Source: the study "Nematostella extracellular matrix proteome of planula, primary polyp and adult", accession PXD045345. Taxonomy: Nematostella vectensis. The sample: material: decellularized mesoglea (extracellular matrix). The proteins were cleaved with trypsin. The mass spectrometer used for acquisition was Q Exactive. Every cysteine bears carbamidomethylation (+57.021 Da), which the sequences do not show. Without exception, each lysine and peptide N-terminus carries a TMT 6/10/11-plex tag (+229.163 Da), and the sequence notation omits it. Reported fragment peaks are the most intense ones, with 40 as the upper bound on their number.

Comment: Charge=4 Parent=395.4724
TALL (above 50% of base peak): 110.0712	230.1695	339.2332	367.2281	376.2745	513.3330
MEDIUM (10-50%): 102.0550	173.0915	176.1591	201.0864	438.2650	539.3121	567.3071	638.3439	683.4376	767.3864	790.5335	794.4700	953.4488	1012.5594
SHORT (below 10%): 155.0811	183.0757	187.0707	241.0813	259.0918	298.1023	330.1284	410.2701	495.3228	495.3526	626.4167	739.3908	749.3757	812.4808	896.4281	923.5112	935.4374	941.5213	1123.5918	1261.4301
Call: HAEAEEGLHK (confidence 99%)
Modified residues: only the fixed ones; Chemical formula: C63[13C]8H113N17[15N]2O21; Calculated monoisotopic mass: 1577.8567 Da; Mass error: +2.4 ppm; Share of listed intensity explained: 94%; Backbone bonds with an ion: 9 of 9; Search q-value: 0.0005; Observed mass: 1577.860 Da; Stretches of unproven order: none
Assigned peaks:
* 102.0550 = immonium E
* 110.0712 = immonium H
* 173.0915 = int AE-CO
* 183.0757 = int AE-H2O
* 187.0707 = int EG
* 201.0864 = int AE
* 230.1695 = tag ion
* 241.0813 = int EE-H2O
* 259.0918 = int EE
* 330.1284 = int EAE
* 339.2332 = a1
* 367.2281 = b1
* 376.2745 = y1
* 410.2701 = a2
* 438.2650 = b2
* 495.3228 = y2-H2O
* 513.3330 = y2
* 539.3121 = a3
* 567.3071 = b3
* 626.4167 = y3
* 638.3439 = b4
* 683.4376 = y4
* 739.3908 = a5
* 749.3757 = b5-H2O
* 767.3864 = b5
* 794.4700 = y5-H2O
* 812.4808 = y5
* 896.4281 = b6
* 923.5112 = y6-H2O
* 935.4374 = b7-H2O
* 941.5213 = y6
* 953.4488 = b7
* 1012.5594 = y7
* 1123.5918 = y8-H2O